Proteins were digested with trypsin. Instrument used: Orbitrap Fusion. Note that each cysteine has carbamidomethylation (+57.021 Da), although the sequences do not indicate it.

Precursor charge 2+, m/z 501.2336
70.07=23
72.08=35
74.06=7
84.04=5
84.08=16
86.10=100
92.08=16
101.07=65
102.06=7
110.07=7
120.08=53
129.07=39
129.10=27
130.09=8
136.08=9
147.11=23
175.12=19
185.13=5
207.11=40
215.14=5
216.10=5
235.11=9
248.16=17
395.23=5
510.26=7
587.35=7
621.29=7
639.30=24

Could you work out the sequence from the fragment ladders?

With m/z 501.2336 and charge 2+, the precursor has a neutral mass of 1000.453 Da.

Here is the y series, read from the C-terminus and starting from water plus a proton (19.018):
y1 147.11: +128.09 = K
y2 248.16: +101.05 = T
y3 395.23: +147.07 = F
y4 510.26: +115.03 = D
y5 639.30: +129.04 = E
Whole peptide (MH+) minus the last y ion: 362.16 = an unassigned stretch

b ladder, starting at 1.007 for a proton, read from the N-terminus:
b 129.07: +128.06 = tentatively Q, or A + G, order unknown
b 216.10: +87.03 = S

Across the two ladders, b 216.10 to the complement of y 639.30: 147.07 = F

Together the steps give [128.06]SFEDFTK, with each open stretch written as its mass.

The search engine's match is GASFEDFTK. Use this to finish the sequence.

- GA: calculated 128.059, observed 128.06
Whole peptide: calculated 1000.450 Da, measured 1000.453.

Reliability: 99%
Fragment ions:
mz,ion
74.06,imm. T
84.04,imm. E-H2O
84.08,imm. K-NH3
101.07,a2
102.06,imm. E
120.08,imm. F
129.07,b2
129.10,y1-H2O
130.09,y1-NH3
147.11,y1
207.11,int(SF-CO)
216.10,b3
235.11,int(SF)
248.16,y2
395.23,y3
510.26,y4
621.29,y5-H2O
639.30,y5